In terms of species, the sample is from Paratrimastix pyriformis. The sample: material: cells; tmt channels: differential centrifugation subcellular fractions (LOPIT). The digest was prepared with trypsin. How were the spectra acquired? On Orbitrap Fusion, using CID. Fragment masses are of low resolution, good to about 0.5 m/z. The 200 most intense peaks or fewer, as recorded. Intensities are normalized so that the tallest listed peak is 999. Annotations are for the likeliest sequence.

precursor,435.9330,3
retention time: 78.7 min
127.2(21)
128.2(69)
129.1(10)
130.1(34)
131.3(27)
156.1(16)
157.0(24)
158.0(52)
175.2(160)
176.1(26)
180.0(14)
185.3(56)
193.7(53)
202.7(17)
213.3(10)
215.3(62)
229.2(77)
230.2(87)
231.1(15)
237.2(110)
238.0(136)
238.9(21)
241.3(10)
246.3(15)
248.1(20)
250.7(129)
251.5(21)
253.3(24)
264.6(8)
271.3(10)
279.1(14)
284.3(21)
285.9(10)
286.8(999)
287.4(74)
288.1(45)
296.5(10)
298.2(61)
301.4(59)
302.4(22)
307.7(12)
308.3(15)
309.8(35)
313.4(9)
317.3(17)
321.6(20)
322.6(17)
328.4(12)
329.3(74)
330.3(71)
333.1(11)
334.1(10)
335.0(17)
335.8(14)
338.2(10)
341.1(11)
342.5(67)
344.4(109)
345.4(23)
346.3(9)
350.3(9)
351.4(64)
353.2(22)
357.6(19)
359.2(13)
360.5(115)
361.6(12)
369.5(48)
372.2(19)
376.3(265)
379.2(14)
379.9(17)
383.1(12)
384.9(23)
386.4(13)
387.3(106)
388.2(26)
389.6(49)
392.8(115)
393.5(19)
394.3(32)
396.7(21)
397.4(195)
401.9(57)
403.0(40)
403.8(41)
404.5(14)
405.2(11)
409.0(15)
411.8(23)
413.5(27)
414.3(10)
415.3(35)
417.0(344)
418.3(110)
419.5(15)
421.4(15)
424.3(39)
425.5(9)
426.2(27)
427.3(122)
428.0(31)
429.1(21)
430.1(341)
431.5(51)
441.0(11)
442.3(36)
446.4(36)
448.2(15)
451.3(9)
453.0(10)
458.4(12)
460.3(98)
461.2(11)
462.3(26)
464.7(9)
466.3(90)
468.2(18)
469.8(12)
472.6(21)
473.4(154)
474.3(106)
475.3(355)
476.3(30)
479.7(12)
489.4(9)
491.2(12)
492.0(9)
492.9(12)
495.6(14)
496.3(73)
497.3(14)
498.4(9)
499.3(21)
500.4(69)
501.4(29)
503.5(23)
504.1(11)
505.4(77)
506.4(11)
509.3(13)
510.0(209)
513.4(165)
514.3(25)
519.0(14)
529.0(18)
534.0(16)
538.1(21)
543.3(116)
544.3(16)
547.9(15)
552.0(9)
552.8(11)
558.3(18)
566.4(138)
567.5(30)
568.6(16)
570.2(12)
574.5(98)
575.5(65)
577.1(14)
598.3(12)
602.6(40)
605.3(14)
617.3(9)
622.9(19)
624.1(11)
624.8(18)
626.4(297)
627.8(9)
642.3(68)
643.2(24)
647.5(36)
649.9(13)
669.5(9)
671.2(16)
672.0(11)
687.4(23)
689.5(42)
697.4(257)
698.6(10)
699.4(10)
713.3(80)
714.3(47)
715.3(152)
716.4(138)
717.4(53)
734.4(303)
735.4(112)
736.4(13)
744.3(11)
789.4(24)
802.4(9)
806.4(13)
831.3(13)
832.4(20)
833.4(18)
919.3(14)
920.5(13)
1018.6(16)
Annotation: y1 at 175.2; y3 at 387.3; y4 at 500.4; y4²⁺ at 250.7; y5 at 647.5; y6 at 734.4; b3²⁺ at 286.8; b6²⁺ at 460.3; b7²⁺ at 510.0; b8²⁺ at 566.4; precursor-H2O³⁺ at 430.1; y3 13C at 388.2; y4 13C at 501.4; y6 13C at 735.4
Putative IDs:
  [TMT6plex]-RADSFIVLR, probability 0.99
PTMs: a TMT 6/10/11-plex tag on the N-terminus; Monoisotopic mass: 1304.7768 Da; Mass error: +0.3 ppm; Explained intensity: 27%; Taxon: Paratrimastix pyriformis; Order not shown by the fragments: R1-D3